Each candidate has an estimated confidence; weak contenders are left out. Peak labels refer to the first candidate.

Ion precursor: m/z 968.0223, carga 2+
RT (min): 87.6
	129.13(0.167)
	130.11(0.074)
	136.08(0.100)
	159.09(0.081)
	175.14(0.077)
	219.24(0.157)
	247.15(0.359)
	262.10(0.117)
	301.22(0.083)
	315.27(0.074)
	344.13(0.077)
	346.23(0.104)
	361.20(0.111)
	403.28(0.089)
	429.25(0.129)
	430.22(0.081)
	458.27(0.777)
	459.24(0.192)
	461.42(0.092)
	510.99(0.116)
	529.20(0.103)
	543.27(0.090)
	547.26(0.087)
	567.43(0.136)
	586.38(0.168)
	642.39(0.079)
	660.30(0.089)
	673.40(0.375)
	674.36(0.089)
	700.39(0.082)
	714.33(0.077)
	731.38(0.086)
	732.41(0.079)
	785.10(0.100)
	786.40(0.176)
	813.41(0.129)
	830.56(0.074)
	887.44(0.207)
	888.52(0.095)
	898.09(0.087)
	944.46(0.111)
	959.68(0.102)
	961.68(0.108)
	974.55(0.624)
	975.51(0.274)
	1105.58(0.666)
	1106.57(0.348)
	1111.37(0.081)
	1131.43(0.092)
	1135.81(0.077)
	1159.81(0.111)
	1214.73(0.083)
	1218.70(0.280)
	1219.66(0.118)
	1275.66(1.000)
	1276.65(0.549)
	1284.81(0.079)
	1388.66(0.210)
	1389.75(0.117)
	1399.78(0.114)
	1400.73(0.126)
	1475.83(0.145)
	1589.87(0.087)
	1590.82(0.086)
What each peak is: 175.14 [y1 +R], 262.10 [y2 +S], 361.20 [y3 +V], 458.27 [y4 +P], 586.38 [y5 +Q], 673.40 [y6 +S], 786.40 [y7 +L], 887.44 [y8 +T], 974.55 [y9 +S], 1105.58 [y10 +M], 1218.70 [y11 +L], 1275.66 [y12 +G], 1388.66 [y13 +L], 1475.83 [y14 +S], 1589.87 [y15 +N], 247.15 [b2 +VF], 346.23 [b3 +V], 547.26 [b5 +NS], 660.30 [b6 +L], 830.56 [b8 +GL], 344.13 [y3-NH3], 529.20 [b5-H2O], 642.39 [b6-H2O], 700.39 [b7-NH3], 813.41 [b8-NH3], 944.46 [b9-NH3], 219.24 [a2], 459.24 [y4 isotope], 674.36 [y6 isotope], 888.52 [y8 isotope], 975.51 [y9 isotope], 1106.57 [y10 isotope], 1219.66 [y11 isotope], 1276.65 [y12 isotope], 1389.75 [y13 isotope], 1590.82 [y15 isotope]
Suggested sequence: VFVNSLGLMSTLSQPVSR (99%)
Mods: none; Formula: C85H143N23O26S; Precursor error: +0.3 ppm; Intensity explained: 75%; From protein: A-kinase anchor protein SPHKAP (Sphkap, Q6NSW3); Residues the ladder does not order: V1-F2

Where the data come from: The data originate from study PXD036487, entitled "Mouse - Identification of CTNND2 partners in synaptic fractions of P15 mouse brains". Organism(s): Mus musculus. Recorded for this sample: strain: Swiss; material: brain synaptic membrane fraction; time: postnatal day 15. Proteins were subjected to digestion with trypsin. How were the spectra acquired? On Orbitrap Fusion, using HCD. The fragment scans are low resolution (about ±0.5 m/z).